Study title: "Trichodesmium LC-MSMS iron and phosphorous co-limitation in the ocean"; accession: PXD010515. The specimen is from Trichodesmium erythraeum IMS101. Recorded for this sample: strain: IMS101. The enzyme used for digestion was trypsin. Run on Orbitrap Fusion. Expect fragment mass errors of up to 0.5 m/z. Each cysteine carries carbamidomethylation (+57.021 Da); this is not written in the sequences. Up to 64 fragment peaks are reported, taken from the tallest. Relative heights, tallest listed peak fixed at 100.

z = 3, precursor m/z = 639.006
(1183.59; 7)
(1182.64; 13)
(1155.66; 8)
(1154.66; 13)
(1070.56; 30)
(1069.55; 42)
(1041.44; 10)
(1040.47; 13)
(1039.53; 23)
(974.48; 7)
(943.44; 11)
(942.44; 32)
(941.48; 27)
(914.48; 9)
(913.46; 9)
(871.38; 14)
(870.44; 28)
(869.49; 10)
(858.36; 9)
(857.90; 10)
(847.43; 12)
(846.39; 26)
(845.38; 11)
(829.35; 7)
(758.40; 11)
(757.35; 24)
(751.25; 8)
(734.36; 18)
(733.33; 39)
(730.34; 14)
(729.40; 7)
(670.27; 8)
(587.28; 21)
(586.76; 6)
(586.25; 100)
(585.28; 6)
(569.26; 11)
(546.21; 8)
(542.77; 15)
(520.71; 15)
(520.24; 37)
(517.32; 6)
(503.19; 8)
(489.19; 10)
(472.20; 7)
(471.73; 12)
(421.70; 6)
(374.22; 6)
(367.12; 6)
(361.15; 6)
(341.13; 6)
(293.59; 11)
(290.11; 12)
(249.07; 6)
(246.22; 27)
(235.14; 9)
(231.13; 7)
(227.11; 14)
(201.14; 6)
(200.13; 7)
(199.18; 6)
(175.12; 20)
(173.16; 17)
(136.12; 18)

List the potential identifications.
SLGVRDEIAQLFPQDAR
Chance of being right: 99%

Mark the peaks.
586.25 (y5); 1069.55 (b10); 733.33 (y6); 520.24 (y13^3+); 1070.56 (b10 13C); 870.44 (b8); 941.48 (b9); 246.22 (y2); 846.39 (y7); 757.35 (b7); 175.12 (y1); 734.36 (y6 13C); 173.16 (a2); 871.38 (b8 13C); 1182.64 (b11); 847.43 (y7 13C); 471.73 (b9^2+); 569.26 (y5-17); 758.40 (b7 13C); 293.59 (y5^2+); 489.19 (y4); 857.90 (y15^2+); 914.48 (y16^2+); 1183.59 (b11 13C); 974.48 (y8); 472.20 (y4-17); 729.40 (a7); 361.15 (y3); 201.14 (b2); 367.12 (y6^2+)

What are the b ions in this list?
b2, b7, b8, b9, b10 and b11.

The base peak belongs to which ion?
Assignment for m/z 586.25: y5, i.e. the last 5 residues (PQDAR), charge 1+.

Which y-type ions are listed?
y1, y2, y3, y4, y5, y6, y7, y8, y13, y15 and y16.